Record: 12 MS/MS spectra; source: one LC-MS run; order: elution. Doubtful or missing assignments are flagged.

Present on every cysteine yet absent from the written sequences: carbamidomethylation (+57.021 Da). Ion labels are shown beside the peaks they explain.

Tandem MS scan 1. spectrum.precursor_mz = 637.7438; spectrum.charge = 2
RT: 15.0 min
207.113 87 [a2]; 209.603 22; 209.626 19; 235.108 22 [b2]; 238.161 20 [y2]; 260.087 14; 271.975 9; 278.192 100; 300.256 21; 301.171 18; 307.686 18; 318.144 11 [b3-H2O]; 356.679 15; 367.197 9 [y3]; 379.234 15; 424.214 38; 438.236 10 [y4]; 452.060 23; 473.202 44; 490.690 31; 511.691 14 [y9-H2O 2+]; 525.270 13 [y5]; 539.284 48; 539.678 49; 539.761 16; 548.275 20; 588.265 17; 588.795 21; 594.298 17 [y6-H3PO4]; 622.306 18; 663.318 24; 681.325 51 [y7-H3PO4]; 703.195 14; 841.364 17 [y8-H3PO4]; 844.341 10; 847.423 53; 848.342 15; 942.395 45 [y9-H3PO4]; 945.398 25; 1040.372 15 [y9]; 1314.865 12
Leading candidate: SFTCSS[+79.9663]SAEGR[+6.0201]
Assignment confidence: moderate
Not ruled out: SFTCS[+79.9663]SSAEGR[+6.0201], very weak

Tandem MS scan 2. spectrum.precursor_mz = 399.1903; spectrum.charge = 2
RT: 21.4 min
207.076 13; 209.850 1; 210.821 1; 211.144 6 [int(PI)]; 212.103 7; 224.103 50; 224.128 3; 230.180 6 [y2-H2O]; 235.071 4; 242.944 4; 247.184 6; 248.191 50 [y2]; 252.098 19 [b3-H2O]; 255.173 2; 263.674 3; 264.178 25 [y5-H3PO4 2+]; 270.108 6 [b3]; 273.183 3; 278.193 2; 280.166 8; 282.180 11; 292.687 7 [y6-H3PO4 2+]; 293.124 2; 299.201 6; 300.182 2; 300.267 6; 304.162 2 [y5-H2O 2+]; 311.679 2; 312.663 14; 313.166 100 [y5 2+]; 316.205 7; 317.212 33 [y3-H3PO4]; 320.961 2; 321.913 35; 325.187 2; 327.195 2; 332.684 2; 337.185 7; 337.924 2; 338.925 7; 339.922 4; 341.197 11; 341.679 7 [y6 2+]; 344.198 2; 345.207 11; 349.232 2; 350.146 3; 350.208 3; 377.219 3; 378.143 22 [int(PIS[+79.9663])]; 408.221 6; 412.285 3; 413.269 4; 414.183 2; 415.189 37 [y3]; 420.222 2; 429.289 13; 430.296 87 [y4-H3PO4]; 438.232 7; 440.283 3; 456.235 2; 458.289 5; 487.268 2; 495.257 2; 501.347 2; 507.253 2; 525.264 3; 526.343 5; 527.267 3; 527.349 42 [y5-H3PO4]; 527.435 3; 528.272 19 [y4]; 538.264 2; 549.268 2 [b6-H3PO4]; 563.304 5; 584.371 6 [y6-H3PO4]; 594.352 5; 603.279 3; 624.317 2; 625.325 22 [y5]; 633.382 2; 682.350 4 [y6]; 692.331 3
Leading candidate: DGPIS[+79.9663]PK[+4.0251]
Assignment confidence: very strong
Not ruled out: none

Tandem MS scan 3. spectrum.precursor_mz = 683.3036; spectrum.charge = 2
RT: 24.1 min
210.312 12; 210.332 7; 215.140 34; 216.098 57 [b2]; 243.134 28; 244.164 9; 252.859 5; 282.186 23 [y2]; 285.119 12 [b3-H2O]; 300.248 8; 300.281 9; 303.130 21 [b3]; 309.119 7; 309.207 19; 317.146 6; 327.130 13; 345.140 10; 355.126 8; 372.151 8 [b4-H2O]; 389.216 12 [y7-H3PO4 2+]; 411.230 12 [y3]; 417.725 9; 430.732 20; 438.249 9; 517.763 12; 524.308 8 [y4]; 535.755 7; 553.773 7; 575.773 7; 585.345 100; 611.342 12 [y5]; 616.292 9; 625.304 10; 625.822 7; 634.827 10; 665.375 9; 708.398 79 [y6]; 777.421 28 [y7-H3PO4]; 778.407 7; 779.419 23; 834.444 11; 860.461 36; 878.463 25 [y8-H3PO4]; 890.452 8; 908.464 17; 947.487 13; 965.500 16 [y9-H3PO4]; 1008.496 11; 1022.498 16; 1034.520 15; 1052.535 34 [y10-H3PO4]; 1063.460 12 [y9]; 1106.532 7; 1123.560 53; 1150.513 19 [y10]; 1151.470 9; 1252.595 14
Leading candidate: TNSSTS[+79.9663]PSLETR[+6.0201]
Assignment confidence: very strong
Not ruled out: none

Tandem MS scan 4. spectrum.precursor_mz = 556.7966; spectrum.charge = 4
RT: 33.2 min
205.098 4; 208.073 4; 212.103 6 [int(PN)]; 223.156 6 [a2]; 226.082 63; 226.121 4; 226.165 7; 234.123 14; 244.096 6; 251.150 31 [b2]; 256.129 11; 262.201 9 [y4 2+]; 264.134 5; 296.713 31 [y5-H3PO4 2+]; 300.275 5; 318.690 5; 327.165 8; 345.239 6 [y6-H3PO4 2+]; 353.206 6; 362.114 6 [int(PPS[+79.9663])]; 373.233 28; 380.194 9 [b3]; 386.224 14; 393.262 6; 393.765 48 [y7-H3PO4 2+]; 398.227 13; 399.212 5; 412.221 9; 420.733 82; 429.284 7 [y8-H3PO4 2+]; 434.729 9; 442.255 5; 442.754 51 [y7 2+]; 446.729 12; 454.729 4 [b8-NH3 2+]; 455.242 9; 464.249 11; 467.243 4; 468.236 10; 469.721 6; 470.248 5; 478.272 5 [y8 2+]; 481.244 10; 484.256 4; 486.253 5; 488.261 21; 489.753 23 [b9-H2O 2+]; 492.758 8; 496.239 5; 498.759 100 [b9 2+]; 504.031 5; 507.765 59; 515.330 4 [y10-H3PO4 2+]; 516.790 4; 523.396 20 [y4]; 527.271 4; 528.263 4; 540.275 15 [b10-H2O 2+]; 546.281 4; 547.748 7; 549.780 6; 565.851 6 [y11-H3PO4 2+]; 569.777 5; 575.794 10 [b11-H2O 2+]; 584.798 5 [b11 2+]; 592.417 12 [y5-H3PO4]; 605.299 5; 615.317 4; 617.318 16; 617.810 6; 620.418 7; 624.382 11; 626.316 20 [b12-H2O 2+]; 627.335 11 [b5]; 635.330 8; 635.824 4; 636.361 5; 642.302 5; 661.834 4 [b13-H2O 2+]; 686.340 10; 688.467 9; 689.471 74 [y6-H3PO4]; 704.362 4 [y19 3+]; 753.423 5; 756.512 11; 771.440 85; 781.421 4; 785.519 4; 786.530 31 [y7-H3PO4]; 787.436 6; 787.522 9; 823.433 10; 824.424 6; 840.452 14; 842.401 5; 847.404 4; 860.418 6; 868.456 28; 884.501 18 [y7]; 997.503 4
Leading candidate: IHEK[+4.0251]DPNSATATAPPS[+79.9663]PLK[+4.0251]R[+6.0201]
Assignment confidence: very strong
Not ruled out: none

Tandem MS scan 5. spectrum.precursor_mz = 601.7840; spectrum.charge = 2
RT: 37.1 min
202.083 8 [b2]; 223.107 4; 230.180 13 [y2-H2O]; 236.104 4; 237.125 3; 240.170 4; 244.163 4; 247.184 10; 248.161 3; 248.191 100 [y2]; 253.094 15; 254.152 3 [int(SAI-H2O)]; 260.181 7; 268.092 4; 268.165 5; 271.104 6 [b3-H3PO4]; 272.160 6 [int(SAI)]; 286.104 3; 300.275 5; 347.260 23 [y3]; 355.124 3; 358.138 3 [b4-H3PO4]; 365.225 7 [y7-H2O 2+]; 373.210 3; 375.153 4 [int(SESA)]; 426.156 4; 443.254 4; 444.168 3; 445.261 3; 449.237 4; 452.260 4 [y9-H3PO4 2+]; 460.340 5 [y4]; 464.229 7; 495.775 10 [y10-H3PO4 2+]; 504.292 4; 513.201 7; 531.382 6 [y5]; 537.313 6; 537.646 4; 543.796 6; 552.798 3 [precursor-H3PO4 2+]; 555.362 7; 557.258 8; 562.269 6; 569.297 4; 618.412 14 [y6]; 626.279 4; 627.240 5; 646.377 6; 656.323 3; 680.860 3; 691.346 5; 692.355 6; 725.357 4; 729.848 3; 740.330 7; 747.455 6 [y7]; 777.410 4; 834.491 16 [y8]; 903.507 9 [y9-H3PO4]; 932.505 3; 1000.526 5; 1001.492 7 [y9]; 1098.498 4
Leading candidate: NSS[+79.9663]SESAIVPK[+4.0251]
Assignment confidence: very strong
Not ruled out: none

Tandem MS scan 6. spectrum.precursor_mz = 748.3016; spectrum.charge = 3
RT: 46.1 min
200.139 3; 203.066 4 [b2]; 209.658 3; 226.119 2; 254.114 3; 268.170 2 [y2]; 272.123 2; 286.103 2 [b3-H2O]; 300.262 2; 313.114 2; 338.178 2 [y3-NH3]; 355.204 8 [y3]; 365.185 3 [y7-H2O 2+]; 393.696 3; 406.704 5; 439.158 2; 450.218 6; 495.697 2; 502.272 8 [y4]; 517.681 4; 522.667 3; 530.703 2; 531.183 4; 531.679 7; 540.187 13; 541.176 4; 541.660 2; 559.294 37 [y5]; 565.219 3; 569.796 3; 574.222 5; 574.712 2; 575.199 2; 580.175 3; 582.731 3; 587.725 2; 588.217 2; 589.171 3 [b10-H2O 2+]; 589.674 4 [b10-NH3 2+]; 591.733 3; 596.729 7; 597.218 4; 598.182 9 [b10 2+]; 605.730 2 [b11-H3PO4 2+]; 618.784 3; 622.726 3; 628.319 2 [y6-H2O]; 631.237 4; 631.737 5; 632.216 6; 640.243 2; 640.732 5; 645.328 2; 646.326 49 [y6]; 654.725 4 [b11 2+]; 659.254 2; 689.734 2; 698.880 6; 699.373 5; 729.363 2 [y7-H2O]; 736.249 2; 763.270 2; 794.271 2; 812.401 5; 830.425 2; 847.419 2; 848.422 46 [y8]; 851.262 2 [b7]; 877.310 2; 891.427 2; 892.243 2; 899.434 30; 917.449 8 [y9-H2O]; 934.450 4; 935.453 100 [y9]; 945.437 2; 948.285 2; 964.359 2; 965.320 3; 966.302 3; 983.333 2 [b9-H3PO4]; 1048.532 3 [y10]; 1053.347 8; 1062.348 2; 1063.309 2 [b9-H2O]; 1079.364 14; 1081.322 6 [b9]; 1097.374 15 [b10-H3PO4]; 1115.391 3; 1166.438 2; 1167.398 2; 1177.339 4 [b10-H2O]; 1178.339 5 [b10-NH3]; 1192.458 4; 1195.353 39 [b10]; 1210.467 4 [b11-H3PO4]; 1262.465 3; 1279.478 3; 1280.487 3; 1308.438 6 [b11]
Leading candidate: DSTS[+79.9663]QHDDDNISTTSGFSSR[+6.0201]
Assignment confidence: moderate
Not ruled out: DST[+79.9663]SQHDDDNISTTSGFSSR[+6.0201], very weak

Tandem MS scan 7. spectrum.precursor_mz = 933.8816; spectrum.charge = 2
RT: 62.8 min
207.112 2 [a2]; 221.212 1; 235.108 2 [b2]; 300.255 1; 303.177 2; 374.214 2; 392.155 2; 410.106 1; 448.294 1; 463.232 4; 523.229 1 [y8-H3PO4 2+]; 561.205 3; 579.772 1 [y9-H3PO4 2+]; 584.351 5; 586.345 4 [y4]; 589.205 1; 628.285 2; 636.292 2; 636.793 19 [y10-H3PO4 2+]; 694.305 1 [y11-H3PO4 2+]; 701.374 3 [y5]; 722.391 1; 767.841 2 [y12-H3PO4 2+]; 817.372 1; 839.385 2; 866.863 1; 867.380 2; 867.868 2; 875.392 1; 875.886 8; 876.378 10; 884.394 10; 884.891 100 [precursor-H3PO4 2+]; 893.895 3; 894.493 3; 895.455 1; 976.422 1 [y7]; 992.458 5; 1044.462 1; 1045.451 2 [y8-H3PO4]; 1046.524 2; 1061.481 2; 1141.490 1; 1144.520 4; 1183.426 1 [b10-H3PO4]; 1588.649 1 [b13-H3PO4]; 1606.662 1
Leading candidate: SFFDNIS[+79.9663]CDDNR[+6.0201]ER[+6.0201]
Assignment confidence: very strong
Not ruled out: none

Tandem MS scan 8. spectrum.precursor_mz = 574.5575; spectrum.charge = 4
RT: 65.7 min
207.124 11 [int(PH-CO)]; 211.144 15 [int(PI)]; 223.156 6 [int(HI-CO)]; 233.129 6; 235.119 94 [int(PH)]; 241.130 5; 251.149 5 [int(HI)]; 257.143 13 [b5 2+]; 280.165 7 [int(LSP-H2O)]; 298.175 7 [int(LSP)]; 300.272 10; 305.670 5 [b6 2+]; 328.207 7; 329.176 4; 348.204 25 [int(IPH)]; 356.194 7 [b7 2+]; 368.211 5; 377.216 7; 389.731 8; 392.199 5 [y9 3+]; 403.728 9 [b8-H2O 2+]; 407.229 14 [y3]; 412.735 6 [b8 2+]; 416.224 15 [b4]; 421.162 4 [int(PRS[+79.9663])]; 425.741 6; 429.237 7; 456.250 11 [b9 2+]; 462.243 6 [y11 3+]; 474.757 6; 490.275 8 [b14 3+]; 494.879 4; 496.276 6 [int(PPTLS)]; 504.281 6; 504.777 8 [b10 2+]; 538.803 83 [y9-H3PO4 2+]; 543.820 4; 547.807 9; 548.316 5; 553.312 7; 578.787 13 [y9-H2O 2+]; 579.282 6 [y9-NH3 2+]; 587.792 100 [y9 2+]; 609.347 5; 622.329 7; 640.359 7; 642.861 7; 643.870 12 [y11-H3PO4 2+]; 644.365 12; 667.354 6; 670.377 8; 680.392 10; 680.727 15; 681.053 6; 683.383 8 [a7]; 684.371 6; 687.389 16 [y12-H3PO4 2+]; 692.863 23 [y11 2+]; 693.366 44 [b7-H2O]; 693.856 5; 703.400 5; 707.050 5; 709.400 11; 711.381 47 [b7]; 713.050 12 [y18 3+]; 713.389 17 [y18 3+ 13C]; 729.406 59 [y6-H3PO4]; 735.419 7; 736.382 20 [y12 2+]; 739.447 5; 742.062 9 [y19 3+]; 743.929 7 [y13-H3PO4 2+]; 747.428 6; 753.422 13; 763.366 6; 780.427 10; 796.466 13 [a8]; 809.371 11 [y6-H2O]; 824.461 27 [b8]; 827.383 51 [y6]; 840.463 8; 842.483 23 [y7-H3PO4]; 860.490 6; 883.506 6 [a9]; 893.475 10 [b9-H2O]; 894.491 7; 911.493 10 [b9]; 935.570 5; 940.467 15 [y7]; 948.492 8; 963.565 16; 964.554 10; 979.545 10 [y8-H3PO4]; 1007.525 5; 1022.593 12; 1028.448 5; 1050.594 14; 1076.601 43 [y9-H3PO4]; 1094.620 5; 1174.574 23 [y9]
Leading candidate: ASTRPPTLSPIPHIPRS[+79.9663]PYK
Assignment confidence: very strong
Not ruled out: none

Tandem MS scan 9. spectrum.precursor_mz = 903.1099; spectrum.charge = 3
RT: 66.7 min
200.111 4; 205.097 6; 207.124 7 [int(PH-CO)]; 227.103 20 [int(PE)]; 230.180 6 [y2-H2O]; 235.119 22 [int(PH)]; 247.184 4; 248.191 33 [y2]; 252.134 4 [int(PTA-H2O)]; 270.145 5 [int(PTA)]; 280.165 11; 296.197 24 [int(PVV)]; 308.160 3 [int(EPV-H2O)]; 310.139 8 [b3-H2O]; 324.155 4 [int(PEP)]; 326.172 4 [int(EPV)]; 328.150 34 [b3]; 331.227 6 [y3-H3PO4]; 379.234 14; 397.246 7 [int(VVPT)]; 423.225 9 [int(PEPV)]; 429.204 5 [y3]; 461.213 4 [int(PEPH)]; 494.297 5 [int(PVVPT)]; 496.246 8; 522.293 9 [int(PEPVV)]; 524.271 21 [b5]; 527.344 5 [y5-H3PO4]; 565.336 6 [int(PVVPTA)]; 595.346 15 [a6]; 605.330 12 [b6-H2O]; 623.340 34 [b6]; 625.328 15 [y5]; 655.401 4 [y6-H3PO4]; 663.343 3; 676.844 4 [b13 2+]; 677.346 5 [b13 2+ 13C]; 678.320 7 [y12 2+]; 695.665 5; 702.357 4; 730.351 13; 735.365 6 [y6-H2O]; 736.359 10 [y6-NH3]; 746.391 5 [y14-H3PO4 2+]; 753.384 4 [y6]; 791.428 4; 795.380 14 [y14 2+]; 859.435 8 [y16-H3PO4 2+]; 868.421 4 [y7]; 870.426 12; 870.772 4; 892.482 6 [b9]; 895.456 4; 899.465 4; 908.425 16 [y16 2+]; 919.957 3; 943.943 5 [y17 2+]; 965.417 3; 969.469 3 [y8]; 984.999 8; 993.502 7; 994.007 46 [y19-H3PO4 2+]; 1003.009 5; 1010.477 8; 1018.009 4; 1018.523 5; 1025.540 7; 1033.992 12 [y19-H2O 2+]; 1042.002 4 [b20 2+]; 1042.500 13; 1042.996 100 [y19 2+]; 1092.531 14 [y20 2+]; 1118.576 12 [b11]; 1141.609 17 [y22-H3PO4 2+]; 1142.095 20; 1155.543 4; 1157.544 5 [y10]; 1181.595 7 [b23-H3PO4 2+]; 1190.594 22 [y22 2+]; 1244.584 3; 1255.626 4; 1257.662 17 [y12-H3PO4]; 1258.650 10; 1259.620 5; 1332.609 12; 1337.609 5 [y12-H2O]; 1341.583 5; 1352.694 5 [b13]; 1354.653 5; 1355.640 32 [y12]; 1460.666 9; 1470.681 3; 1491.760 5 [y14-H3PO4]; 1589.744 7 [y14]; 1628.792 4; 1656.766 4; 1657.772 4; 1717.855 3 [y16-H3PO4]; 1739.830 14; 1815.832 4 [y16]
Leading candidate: TPEPVVPTAPEPHPTTSTDQPVT[+79.9663]PK[+4.0251]
Assignment confidence: very strong
Not ruled out: none

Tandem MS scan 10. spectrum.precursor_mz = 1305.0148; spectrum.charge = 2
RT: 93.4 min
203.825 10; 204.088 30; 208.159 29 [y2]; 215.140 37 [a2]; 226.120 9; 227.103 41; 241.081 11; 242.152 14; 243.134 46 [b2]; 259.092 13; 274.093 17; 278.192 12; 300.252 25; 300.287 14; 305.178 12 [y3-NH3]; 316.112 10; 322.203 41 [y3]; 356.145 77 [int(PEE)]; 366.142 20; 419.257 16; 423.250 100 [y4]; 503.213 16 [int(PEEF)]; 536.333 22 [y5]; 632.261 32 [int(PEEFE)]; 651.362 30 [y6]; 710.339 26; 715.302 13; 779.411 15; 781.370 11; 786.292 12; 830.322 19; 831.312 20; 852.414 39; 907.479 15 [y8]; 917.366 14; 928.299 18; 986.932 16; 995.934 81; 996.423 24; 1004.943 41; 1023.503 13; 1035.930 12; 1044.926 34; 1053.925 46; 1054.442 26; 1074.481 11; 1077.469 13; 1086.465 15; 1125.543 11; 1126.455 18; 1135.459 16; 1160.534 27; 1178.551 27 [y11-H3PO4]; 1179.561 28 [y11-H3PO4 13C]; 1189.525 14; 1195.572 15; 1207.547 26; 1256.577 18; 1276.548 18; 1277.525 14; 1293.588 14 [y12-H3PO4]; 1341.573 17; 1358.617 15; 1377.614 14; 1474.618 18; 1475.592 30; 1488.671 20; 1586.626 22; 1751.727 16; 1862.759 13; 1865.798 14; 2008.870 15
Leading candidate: ELYPEEFET[+79.9663]DSS[+79.9663]DQQDITNGK[+4.0251]
Assignment confidence: weak
Not ruled out: ELYPEEFET[+79.9663]DS[+79.9663]SDQQDITNGK[+4.0251], weak

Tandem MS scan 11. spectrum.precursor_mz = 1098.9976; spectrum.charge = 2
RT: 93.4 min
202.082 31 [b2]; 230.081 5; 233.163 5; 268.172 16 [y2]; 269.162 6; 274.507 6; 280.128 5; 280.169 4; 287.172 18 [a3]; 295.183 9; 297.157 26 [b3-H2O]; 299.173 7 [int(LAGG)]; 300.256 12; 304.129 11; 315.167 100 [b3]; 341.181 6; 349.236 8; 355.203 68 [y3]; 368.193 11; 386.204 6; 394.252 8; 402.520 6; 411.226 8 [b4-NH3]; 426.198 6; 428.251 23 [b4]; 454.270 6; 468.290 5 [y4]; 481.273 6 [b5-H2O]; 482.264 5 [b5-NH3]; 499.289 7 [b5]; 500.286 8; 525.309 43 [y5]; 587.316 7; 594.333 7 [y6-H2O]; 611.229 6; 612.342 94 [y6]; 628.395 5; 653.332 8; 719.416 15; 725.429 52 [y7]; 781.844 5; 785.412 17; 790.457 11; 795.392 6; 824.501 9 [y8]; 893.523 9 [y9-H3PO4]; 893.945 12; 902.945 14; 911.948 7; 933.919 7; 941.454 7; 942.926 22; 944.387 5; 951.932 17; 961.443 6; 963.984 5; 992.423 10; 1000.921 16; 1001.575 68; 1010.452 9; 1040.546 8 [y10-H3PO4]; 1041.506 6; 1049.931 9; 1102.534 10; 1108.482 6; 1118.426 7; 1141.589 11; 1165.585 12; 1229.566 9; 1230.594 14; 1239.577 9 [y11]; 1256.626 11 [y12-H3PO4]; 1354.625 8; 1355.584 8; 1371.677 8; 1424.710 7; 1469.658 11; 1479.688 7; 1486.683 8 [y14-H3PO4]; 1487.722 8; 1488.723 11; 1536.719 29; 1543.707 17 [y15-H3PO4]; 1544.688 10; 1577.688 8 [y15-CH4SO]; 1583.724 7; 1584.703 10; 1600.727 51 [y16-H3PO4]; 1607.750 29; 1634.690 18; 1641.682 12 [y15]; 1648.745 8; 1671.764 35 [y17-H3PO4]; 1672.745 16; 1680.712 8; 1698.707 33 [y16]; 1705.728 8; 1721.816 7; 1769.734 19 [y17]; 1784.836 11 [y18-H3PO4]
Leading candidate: NSLLAGGDDDTM[+15.9949]S[+79.9663]VISGISSR[+6.0201]
Assignment confidence: strong
Not ruled out: none

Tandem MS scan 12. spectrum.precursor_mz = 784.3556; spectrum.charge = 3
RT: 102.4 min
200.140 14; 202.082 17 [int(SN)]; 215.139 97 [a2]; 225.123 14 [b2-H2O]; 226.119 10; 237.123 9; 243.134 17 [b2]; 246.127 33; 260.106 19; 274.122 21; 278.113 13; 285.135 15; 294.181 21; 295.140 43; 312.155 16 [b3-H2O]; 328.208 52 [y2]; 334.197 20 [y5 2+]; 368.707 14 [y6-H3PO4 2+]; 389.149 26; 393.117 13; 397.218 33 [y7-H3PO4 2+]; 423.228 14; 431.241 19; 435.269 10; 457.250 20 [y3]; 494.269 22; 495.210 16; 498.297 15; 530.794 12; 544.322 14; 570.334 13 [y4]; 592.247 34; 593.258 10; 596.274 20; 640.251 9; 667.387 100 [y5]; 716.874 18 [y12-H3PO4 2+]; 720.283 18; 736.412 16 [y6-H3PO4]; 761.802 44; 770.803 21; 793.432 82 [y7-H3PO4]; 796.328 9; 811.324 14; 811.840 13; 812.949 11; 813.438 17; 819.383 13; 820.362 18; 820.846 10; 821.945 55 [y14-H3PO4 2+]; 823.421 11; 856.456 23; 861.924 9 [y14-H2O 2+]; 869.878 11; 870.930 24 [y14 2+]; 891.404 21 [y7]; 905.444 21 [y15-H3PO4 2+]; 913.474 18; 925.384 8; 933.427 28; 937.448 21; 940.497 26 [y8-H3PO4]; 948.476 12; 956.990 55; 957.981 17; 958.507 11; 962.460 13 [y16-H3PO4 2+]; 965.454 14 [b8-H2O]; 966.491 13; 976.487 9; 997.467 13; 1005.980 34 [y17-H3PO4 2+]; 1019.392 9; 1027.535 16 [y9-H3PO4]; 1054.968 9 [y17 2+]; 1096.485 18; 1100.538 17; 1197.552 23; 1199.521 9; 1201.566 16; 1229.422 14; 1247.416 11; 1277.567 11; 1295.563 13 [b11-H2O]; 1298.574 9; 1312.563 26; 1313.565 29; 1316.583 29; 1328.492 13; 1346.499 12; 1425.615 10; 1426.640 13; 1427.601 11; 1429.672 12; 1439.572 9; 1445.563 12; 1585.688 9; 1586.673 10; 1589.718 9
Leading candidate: ELSNS[+79.9663]PLR[+6.0201]ENSFGS[+79.9663]PLEFR[+6.0201]
Assignment confidence: very strong
Not ruled out: none

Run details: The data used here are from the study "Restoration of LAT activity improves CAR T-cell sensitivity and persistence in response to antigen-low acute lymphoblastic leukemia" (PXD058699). Source species: Homo sapiens. The study asks why CD22BBz CAR T-cells respond poorly to antigen-low leukemia, using SILAC phosphoproteomics. CD22BBz CAR Jurkat cells were co-incubated for 15 minutes with NALM6 cells expressing wild-type or low CD22. Heavy and light CAR-Jurkat cells were mixed per replicate, with label-flip in two of four replicates. The proteins were cleaved with trypsin. Acquisition: HCD on Q Exactive HF-X.